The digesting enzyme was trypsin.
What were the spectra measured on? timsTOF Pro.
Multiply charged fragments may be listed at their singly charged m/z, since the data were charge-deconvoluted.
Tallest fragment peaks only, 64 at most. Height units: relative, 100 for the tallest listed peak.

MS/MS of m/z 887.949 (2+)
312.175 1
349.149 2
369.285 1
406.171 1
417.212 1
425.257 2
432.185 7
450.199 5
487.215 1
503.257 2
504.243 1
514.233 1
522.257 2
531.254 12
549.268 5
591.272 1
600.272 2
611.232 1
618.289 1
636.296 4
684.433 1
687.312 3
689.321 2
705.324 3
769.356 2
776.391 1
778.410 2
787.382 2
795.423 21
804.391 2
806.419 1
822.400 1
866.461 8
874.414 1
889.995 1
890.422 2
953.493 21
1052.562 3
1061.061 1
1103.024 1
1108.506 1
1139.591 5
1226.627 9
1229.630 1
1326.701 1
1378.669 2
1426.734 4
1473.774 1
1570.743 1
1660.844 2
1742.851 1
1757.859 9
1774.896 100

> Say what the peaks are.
{"y2": 312.18, "y3": 425.26, "y6": 795.42, "y7": 866.46, "y8": 953.49, "y9": 1052.56, "y10": 1139.59, "y11": 1226.63, "y13": 1426.73, "y15": 1660.84, "b3": 349.15, "b4": 450.20, "b5": 549.27, "b6": 636.30, "b8": 822.40, "y6-17": 778.41, "b4-18": 432.19, "b5-18": 531.25, "b6-18": 618.29, "b7-18": 705.32, "b8-18": 804.39}

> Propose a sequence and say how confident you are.
NSFTVSSVSAPSWLHR
Match probability: 99%

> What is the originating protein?
Vigilin (Hdlbp, Q8VDJ3), residues 362 to 377.

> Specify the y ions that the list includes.
y2, y3, y6, y7, y8, y9, y10, y11, y13 and y15.

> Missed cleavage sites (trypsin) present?
Zero missed sites.

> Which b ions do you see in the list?
b3, b4, b5, b6 and b8.